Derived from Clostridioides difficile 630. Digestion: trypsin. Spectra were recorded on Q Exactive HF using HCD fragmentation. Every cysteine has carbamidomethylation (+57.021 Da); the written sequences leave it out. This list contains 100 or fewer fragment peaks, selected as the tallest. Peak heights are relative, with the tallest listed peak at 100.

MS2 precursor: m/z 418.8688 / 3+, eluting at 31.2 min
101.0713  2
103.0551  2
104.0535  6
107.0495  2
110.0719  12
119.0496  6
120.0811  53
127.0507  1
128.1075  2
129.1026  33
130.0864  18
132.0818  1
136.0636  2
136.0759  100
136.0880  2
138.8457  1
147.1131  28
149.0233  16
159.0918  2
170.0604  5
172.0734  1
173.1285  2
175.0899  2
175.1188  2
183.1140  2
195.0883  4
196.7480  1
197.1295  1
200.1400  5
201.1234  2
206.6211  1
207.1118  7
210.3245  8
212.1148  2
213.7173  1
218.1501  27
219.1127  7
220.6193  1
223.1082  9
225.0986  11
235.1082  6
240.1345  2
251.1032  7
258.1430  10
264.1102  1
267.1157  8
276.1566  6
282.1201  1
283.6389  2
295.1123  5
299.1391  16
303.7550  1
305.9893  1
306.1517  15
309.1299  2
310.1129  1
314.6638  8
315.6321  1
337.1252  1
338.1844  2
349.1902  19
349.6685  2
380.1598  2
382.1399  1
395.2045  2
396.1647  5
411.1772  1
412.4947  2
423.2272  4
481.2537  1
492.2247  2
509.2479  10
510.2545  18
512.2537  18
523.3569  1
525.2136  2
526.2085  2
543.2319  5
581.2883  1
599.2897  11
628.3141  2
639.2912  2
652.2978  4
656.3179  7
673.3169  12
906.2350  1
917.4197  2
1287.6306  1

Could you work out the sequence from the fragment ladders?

The precursor at m/z 418.8688, charge 3+, has a neutral mass of 1253.585 Da.

y ions in order from the C-terminus, measured from water plus a proton (19.018):
y1 147.1131: +128.0953 = K
y2 218.1501: +71.0370 = A
y3 349.1902: +131.0401 = M
y4 512.2537: +163.0635 = Y
y5 599.2897: +87.0360 = S
y ion 917.4197: +318.1300 = an unread stretch
The gap from the last y ion to the whole peptide (MH+) is 337.17, which corresponds to an unread stretch

b series, reading in from the N-terminus, initial value a proton (1.007):
b2 201.1234: +200.1161 = a gap, perhaps L/I + S, or T + V
b3 338.1844: +137.0610 = H
b4 395.2045: +57.0201 = G
b5 509.2479: +114.0434 = N
b6 656.3179: +147.0700 = F

So far the sequence reads [200.1161]HGNFSYMAK, with masses in place of the unread parts.

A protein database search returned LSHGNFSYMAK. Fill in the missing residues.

200.1161: LS, 200.116 by calculation
The peptide's calculated mass is 1253.586 Da.

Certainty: secure, 99%
Fragment ions:
immonium Y: 136.0759
immonium F: 120.0811
y1-H2O: 129.1026
y1: 147.1131
y2: 218.1501
y3: 349.1902
y4: 512.2537
y1-NH3: 130.0864
immonium H: 110.0719
int. SH: 225.0986
y5: 599.2897
b5: 509.2479
int. SY-CO: 223.1082
int. YM-CO: 267.1157
int. FS-CO: 207.1118
int. SY: 251.1032
b6: 656.3179
int. FS: 235.1082
immonium M: 104.0535
y2-H2O: 200.1400
int. YM: 295.1123
int. SHGN: 396.1647
int. HG: 195.0883
b4: 395.2045
int. HGN: 309.1299
b5-NH3: 492.2247
y8: 917.4197
a2: 173.1285
b2: 201.1234
b3: 338.1844
b2-H2O: 183.1140
b6-NH3: 639.2912
int. SHG-H2O: 264.1102
int. GN: 172.0734
int. SHG: 282.1201
a5: 481.2537